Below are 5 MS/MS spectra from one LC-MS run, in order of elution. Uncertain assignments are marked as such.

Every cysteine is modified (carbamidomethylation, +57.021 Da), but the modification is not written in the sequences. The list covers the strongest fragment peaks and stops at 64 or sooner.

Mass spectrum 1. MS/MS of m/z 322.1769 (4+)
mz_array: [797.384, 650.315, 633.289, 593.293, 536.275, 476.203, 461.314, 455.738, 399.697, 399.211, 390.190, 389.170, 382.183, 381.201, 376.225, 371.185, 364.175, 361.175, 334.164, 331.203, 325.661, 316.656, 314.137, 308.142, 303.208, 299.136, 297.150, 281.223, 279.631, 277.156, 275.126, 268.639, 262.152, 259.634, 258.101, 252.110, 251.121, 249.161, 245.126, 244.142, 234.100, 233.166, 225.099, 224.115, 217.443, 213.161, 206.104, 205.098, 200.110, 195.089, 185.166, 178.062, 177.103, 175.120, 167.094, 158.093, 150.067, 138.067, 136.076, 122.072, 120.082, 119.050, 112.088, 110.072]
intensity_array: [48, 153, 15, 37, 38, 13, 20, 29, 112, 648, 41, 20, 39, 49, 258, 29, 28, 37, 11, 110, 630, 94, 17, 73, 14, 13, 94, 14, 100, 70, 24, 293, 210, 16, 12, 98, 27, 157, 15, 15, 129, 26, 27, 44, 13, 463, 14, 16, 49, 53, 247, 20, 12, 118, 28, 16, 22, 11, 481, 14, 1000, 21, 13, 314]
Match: VLYLFGGHHSR
Estimated confidence: 0.99
Fragment ions: 175.120 y1, 262.152 y2, 399.211 y3, 200.110 y3^2, 536.275 y4, 268.639 y4^2, 593.293 y5, 297.150 y5^2, 650.315 y6, 325.661 y6^2, 217.443 y6^3, 797.384 y7, 455.738 y8^2, 213.161 b2, 376.225 b3, 158.093 y1-NH3, 244.142 y2-H2O, 245.126 y2-NH3, 381.201 y3-H2O, 382.183 y3-NH3, 259.634 y4-H2O^2, 633.289 y6-NH3, 316.656 y6-H2O^2, 390.190 y7-H2O^2, 185.166 a2, 167.094 GH-CO internal, 177.103 FG-CO internal, 195.089 GH internal, 205.098 FG internal, 225.099 HS internal, 249.161 LY-CO internal, 252.110 GGH internal, 275.126 HH internal, 277.156 LY internal, 389.170 GGHH internal, 110.072 Imm-H, 112.088 Imm-R-NH3, 120.082 Imm-F, 136.076 Imm-Y

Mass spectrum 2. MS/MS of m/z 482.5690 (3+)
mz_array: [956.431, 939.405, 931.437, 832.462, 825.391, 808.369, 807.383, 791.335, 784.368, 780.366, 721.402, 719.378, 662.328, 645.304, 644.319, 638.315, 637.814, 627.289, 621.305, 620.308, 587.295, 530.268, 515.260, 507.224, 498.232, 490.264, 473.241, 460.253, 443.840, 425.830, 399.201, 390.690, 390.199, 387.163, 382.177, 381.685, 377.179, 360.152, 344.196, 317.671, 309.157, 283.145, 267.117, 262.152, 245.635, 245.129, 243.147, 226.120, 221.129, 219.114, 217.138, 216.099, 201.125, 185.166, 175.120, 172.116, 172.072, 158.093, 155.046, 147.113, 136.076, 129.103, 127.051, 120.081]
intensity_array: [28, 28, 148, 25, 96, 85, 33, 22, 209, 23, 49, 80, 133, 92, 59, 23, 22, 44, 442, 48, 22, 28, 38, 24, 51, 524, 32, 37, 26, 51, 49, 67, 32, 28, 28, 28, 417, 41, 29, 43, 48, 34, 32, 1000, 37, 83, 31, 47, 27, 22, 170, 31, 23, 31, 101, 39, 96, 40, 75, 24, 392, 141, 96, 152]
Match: GNTNKFYMLDSR
Estimated confidence: 0.99
Fragment ions: 175.120 y1, 262.152 y2, 377.179 y3, 490.264 y4, 245.635 y4^2, 621.305 y5, 784.368 y6, 931.437 y7, 530.268 y8^2, 587.295 y9^2, 637.814 y10^2, 172.072 b2, 387.163 b4, 515.260 b5, 662.328 b6, 825.391 b7, 956.431 b8, 158.093 y1-NH3, 360.152 y3-NH3, 473.241 y4-NH3, 155.046 b2-NH3, 498.232 b5-NH3, 644.319 b6-H2O, 645.304 b6-NH3, 807.383 b7-H2O, 808.369 b7-NH3, 939.405 b8-NH3, 627.289 b11-H2O^2, 216.099 NT internal, 243.147 NK internal, 344.196 TNK internal, 120.081 Imm-F, 136.076 Imm-Y, 638.315 y10^2 M+1

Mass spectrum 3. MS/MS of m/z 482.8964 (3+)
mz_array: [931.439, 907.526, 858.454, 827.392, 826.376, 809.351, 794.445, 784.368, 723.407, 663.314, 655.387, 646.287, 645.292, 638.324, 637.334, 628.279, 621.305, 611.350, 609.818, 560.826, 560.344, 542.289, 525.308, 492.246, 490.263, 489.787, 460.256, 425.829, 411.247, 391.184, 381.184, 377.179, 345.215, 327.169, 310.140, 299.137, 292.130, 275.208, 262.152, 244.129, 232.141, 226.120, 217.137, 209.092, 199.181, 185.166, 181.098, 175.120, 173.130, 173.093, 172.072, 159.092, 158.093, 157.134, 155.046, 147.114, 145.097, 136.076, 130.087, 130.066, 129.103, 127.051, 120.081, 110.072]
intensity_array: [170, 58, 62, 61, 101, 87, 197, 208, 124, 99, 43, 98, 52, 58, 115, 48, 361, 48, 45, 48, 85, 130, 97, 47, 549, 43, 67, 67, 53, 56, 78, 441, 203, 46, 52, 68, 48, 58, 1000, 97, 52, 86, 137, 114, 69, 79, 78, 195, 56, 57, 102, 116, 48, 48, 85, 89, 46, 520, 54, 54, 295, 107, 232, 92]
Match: GNTN[Deamidated]KFYMLDSR
Estimated confidence: 0.95
Lower-ranked matches: GN[Deamidated]TNKFYMLDSR (confidence 0.05)
Same sequence; the site is what is uncertain.
Fragment ions for the leading candidate: 175.120 y1, 262.152 y2, 377.179 y3, 490.263 y4, 621.305 y5, 784.368 y6, 931.439 y7, 172.072 b2, 663.314 b6, 826.376 b7, 158.093 y1-NH3, 155.046 b2-NH3, 646.287 b6-NH3, 809.351 b7-NH3, 244.129 N[Deamidated]K internal, 492.246 TN[Deamidated]KF internal, 120.081 Imm-F, 136.076 Imm-Y

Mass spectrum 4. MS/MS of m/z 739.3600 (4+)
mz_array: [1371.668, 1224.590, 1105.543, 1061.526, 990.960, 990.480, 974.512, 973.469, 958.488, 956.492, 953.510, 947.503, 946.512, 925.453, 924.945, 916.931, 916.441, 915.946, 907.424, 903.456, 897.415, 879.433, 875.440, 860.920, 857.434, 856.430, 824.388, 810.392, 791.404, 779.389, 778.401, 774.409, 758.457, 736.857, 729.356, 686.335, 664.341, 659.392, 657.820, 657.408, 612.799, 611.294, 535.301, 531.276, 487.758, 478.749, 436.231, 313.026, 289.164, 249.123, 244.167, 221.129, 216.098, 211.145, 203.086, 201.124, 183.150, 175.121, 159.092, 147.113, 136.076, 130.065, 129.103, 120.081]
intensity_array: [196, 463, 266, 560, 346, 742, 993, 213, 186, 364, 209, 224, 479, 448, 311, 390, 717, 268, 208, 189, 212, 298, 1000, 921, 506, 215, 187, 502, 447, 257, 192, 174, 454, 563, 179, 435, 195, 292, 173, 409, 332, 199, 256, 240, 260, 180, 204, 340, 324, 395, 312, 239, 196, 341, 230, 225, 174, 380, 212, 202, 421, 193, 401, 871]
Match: EFLRAGSNVMQ[Deamidated]TFTFYASEDKLENR
Estimated confidence: 0.70
Lower-ranked matches: EFLRAGSNVMQTFTFYASEDKLENR via the M+1 peak (confidence 0.30)
Deamidation and a 13C precursor both add about 1 Da.
Fragment ions for the leading candidate: 175.121 y1, 289.164 y2, 659.392 y5, 774.409 y6, 903.456 y7, 990.480 y8, 1061.526 y9, 1224.590 y10, 612.799 y10^2, 1371.668 y11, 686.335 y11^2, 736.857 y12^2, 810.392 y13^2, 860.920 y14^2, 990.960 y16^2, 875.440 b8, 974.512 b9, 487.758 b9^2, 1105.543 b10, 973.469 y8-NH3, 916.441 y15-H2O^2, 916.931 y15-NH3^2, 857.434 b8-H2O, 956.492 b9-H2O, 478.749 b9-H2O^2, 249.123 a2, 946.512 a9, 216.098 AGS internal, 120.081 Imm-F, 136.076 Imm-Y

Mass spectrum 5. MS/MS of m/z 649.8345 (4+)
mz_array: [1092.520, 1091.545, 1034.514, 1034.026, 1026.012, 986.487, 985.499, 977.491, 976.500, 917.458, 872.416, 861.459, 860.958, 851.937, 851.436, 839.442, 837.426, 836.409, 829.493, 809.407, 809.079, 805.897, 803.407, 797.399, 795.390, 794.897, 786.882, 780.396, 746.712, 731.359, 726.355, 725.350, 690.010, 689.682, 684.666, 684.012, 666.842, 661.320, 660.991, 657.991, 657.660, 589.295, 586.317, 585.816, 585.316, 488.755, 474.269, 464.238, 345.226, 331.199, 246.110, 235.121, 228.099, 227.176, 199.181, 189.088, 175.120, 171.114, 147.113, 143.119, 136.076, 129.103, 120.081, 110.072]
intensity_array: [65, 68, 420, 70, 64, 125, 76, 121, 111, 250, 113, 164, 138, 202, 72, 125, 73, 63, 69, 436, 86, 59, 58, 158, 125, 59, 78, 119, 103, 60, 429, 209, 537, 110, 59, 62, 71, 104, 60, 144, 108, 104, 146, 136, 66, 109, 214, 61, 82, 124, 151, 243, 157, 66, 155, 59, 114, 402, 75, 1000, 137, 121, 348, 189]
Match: AVSTGLPHMIQELQN[Deamidated]HIHDEGLR
Estimated confidence: 0.75
Lower-ranked matches: AVSTGLPHMIQELQ[Deamidated]NHIHDEGLR (confidence 0.25)
Same sequence; the site is what is uncertain.
Fragment ions for the leading candidate: 175.120 y1, 345.226 y3, 474.269 y4, 589.295 y5, 726.355 y6, 839.442 y7, 976.500 y8, 488.755 y8^2, 666.842 y11^2, 731.359 y12^2, 795.390 y13^2, 851.937 y14^2, 917.458 y15^2, 657.660 y16^3, 1034.514 y17^2, 690.010 y17^3, 746.712 y19^3, 780.396 y20^3, 809.407 y21^3, 171.114 b2, 786.882 y13-NH3^2, 143.119 a2, 189.088 ST internal, 228.099 STG-H2O internal, 235.121 PH internal, 246.110 STG internal, 110.072 Imm-H, 657.991 y16^3 M+1

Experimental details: Sample: Homo sapiens. Proteins were digested with trypsin. Fragmentation was done with HCD.